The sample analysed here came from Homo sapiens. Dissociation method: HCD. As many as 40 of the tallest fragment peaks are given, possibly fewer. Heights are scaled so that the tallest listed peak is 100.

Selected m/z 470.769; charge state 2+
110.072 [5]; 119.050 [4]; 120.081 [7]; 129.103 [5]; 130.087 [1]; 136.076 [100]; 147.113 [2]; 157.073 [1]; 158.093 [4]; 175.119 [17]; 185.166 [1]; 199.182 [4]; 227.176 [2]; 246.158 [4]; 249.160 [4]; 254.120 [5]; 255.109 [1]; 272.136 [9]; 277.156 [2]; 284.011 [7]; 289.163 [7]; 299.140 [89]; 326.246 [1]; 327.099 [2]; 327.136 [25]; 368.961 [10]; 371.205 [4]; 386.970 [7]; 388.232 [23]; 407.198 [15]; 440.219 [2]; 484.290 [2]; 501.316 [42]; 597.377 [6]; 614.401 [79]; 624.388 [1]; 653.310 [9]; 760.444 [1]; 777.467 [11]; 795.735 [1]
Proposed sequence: YYLLVNR
Assignment confidence: firm
Mods: none
Calculated mass: 939.5178 Da
Share of listed intensity explained: 83%
Organism: Homo sapiens
Measured neutral mass: 939.523 Da
Residues whose order the peaks leave open: none
Peaks accounted for:
- 136.08: immonium Y
- 299.14: a2
- 614.40: y5
- 501.32: y4
- 327.14: b2
- 388.23: y3
- 175.12: y1
- 777.47: y6
- 272.14: y2-NH3
- 289.16: y2
- 597.38: y5-NH3
- 199.18: internal-LL-CO
- 158.09: y1-NH3
- 371.21: y3-NH3
- 249.16: internal-YL-CO
- 484.29: y4-NH3
- 277.16: internal-YL
- 227.18: internal-LL
- 440.22: b3
- 760.44: y6-NH3
- 326.25: internal-LLV